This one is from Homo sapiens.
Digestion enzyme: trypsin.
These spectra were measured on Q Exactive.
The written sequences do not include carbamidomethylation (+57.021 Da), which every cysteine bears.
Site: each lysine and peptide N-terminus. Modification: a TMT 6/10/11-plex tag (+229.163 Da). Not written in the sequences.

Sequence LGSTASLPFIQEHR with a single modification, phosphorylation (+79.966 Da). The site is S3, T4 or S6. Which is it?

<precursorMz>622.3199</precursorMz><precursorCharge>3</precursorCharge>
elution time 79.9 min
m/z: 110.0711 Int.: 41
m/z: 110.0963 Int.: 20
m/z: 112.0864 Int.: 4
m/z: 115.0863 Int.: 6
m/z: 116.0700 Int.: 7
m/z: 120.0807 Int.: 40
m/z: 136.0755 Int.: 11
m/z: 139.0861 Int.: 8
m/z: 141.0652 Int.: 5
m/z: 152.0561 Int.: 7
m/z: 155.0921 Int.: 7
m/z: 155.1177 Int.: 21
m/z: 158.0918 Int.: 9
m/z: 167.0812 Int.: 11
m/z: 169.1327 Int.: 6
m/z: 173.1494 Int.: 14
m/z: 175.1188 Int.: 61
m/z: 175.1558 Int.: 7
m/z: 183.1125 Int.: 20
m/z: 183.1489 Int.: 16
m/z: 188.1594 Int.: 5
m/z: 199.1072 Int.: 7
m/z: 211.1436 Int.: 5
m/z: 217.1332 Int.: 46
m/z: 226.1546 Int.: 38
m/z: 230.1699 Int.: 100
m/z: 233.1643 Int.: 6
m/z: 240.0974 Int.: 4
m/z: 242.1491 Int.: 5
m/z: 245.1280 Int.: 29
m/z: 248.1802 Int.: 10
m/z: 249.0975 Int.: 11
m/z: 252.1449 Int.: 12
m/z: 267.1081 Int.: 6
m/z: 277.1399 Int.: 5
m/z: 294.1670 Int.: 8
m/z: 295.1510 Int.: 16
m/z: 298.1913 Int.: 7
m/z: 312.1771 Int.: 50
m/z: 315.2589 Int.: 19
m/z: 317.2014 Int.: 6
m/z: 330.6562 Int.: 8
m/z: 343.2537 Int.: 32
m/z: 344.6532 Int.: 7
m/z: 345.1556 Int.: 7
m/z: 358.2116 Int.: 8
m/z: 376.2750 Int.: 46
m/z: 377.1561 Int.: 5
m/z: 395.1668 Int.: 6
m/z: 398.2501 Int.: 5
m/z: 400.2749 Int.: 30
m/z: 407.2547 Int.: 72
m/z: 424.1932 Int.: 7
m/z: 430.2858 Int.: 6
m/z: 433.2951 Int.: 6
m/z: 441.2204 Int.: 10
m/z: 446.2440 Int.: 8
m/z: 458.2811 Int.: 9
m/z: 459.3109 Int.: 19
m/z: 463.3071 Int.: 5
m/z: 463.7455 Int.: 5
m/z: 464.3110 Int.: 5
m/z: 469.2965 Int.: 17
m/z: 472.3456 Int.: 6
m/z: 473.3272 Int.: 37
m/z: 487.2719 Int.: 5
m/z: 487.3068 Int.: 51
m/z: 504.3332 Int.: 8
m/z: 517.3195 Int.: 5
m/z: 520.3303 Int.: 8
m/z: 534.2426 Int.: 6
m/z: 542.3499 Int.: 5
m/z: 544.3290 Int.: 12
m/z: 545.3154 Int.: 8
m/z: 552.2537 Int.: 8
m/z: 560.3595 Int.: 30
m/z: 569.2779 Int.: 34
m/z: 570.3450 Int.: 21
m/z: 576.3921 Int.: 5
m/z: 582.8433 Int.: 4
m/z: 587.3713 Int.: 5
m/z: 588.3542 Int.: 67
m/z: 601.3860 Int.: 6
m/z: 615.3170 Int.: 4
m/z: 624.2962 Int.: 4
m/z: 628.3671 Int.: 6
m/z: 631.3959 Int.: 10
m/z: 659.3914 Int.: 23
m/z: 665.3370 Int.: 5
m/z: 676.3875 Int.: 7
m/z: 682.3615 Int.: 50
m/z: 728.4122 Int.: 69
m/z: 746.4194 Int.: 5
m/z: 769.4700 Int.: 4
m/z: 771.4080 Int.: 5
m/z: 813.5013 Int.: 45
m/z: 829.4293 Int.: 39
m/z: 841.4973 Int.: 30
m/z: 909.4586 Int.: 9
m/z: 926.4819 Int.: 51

Localized to S6: LGSTAS(+79.97)LPFIQEHR. S6 accounts for b4 at 588.3542 and b5 at 659.3914, which T4 cannot do. There is a fit between b3 at 487.3068, b4 at 588.3542 and b5 at 659.3914 and S6, and none between b3 at 487.3068, b4 at 588.3542 and b5 at 659.3914 and S3.

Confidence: secure, 99%
Fragment annotation: tag ion (230.1699), b6-H3PO4 (728.4122), b4 (588.3542), y1 (175.1188), b3 (487.3068), y7 (926.4819), y5 (682.3615), y2 (312.1771), internal PF-CO (217.1332), immonium H (110.0711), immonium F (120.0807), y6 (829.4293), y4 (569.2779), b1 (343.2537), a4 (560.3595), b7-H3PO4 (841.4973), b2 (400.2749), internal PF (245.1280), b5 (659.3914), b4-H2O (570.3450), a1 (315.2589), a3 (459.3109), b3-H2O (469.2965), y2-NH3 (295.1510), internal LP-CO (183.1489), internal EH-H2O (249.0975), a5 (631.3959), y3 (441.2204), y1-NH3 (158.0918), y7-NH3 (909.4586), y4-NH3 (552.2537), internal LPF (358.2116), y2-H2O (294.1670), y3-NH3 (424.1932), internal EH (267.1081), internal QEH (395.1668), internal LP (211.1436), internal IQ (242.1491), internal QEH-H2O (377.1561), y5-NH3 (665.3370), y7++ (463.7455), internal PFIQE (615.3170), immonium R-NH3 (112.0864)